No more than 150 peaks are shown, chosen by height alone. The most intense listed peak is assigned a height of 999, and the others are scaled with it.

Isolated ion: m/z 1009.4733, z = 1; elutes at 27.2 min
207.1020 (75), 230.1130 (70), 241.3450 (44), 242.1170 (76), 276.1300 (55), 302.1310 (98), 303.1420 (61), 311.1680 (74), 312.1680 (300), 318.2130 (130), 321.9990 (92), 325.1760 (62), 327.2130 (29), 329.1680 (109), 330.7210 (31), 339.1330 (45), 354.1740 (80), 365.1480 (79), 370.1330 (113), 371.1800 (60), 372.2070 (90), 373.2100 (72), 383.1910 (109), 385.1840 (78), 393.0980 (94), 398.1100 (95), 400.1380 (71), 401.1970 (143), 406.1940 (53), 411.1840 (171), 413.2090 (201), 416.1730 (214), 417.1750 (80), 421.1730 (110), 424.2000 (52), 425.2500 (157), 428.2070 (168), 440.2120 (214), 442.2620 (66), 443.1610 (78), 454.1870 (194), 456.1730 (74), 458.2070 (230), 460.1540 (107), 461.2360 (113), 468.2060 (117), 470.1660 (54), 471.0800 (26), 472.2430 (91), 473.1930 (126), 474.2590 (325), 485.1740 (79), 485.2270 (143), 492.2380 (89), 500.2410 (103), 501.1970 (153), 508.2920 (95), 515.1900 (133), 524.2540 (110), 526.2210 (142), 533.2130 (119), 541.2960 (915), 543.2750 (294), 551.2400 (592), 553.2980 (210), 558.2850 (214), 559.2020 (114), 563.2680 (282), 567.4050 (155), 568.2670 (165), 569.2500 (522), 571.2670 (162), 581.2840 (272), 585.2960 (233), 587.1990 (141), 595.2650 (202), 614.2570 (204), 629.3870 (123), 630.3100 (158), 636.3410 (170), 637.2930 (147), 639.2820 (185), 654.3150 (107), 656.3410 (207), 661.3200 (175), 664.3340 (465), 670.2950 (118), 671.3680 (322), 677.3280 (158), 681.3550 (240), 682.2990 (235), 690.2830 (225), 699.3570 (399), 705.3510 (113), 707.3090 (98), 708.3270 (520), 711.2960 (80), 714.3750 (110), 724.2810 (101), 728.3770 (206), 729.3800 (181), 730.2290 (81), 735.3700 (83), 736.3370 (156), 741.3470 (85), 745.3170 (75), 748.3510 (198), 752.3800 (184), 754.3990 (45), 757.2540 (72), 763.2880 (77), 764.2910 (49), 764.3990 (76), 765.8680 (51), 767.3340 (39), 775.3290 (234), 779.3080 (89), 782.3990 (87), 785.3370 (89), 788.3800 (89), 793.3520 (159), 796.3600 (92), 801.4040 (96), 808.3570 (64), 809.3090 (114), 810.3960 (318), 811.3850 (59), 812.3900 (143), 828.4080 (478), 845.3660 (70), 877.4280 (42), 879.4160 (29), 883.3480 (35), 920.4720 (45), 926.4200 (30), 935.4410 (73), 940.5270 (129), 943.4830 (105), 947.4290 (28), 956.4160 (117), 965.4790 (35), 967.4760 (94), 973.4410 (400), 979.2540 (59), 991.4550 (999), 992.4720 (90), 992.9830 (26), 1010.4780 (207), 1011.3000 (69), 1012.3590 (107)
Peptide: QELGGTLEY
Estimated confidence: 80%
Could also be: NAIEGLTEY - 20%
Peak annotations, assuming the first: 230.1130 [a(2)], 371.1800 [b(3)], 401.1970 [GTLE internal], 406.1940 [y(3)-H2O], 411.1840 [b(4)-NH3], 424.2000 [y(3)], 428.2070 [b(4)], 468.2060 [b(5)-NH3], 485.2270 [b(5)], 568.2670 [b(6)-H2O], 569.2500 [b(6)-NH3], 639.2820 [y(6)], 671.3680 [a(7)], 681.3550 [b(7)-H2O], 699.3570 [b(7)], 752.3800 [y(7)], 810.3960 [b(8)-H2O], 811.3850 [b(8)-NH3], 828.4080 [b(8)], 991.4550 [prec-H2O], 992.4720 [prec-NH3]

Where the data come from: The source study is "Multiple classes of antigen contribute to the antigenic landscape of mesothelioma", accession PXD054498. Organism: Homo sapiens. Sample details: material: pleural effusion cells; clinical group: epithelioid malignant pleural mesothelioma; extract: HLA class I peptides (W6/32 immunoprecipitation). The peptides were analyzed without enzymatic digestion. Which instrument? Bruker Daltonics timsTOF series.